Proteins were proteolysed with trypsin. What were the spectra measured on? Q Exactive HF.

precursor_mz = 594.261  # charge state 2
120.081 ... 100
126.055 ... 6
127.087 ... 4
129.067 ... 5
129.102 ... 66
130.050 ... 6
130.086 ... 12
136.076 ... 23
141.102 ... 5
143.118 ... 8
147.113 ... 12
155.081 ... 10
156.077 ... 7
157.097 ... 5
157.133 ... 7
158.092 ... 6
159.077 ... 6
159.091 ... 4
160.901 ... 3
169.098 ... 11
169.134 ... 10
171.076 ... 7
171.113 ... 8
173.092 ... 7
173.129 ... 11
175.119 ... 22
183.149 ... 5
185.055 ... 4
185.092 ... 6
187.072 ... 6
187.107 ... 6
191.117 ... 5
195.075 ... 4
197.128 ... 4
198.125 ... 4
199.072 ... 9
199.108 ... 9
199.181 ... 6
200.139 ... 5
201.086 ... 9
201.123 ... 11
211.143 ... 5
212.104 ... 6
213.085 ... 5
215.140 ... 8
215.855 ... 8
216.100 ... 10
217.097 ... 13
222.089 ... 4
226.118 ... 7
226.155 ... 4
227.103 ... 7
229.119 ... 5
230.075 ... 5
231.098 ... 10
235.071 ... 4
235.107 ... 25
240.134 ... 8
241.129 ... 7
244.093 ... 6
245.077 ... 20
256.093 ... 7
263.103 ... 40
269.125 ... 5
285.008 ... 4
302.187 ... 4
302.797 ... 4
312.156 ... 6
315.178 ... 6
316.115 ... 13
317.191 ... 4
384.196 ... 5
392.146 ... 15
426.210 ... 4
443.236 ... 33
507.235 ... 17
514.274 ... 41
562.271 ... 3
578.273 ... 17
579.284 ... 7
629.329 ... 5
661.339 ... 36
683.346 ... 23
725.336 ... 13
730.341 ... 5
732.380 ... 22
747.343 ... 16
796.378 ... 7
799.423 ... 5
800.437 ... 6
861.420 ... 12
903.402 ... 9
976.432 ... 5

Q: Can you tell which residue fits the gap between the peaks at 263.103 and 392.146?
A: The distance between the peaks is 129.043, which fits the residue mass of glutamate (E), 129.043.

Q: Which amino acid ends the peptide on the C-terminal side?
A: It is arginine (R).

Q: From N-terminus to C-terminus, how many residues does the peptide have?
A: Residues: 11.

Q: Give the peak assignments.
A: 175.119 y1 +R, 507.235 y5, 578.273 y6 +A, 725.336 y7 +F, 796.378 y8 +A, 263.103 b2 +FD, 392.146 b3 +E, 158.092 y1-NH3, 315.178 y3-CH4SO, 443.236 y5-CH4SO, 514.274 y6-CH4SO, 661.339 y7-CH4SO, 732.380 y8-CH4SO, 861.420 y9-CH4SO, 235.107 a2, 316.115 DEA internal, 120.081 immonium F

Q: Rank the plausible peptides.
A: FDEAFAGAGM[+15.9949]R, 99%